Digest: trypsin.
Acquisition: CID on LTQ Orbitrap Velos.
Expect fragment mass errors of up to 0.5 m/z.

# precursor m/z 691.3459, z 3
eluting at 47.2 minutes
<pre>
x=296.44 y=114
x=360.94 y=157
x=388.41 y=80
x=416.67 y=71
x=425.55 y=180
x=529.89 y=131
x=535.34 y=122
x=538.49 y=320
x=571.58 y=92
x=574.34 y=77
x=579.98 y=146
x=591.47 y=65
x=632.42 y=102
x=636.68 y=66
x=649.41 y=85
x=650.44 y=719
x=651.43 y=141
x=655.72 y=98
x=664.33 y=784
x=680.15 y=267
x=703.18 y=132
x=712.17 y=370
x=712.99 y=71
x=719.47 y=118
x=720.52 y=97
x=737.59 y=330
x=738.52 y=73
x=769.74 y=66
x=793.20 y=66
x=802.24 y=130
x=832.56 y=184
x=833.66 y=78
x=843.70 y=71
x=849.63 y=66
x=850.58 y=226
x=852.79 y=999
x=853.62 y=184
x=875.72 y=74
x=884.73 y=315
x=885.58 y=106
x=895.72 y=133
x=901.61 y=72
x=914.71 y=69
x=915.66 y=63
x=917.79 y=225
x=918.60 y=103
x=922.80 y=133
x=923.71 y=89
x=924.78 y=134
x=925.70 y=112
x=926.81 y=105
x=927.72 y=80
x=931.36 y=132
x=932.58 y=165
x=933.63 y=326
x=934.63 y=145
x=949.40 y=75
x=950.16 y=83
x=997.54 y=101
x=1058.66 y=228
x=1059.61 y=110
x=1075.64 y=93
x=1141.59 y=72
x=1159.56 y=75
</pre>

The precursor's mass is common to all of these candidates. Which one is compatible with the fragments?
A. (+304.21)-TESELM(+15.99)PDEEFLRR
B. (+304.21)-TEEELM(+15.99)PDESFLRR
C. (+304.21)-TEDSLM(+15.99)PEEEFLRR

Which one? C, (+304.21)-TEDSLM(+15.99)PEEEFLRR. Count the b and y ions that match: 10 for A, 9 for B and 17 for C.

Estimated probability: 0.99
Peak labels: [(296.44, "y4++"), (360.94, "y5++"), (425.55, "y6++"), (535.34, "b2+"), (538.49, "y8++"), (591.47, "y4+"), (632.42, "b3-H2O+"), (650.44, "b3+"), (651.43, "b3+ isotope"), (712.17, "y11++"), (719.47, "b4-H2O+"), (737.59, "b4+"), (738.52, "b4+ isotope"), (769.74, "y12++"), (832.56, "b5-H2O+ or y6-NH3+"), (849.63, "y6+"), (850.58, "b5+"), (997.54, "b6+"), (1075.64, "y8+")]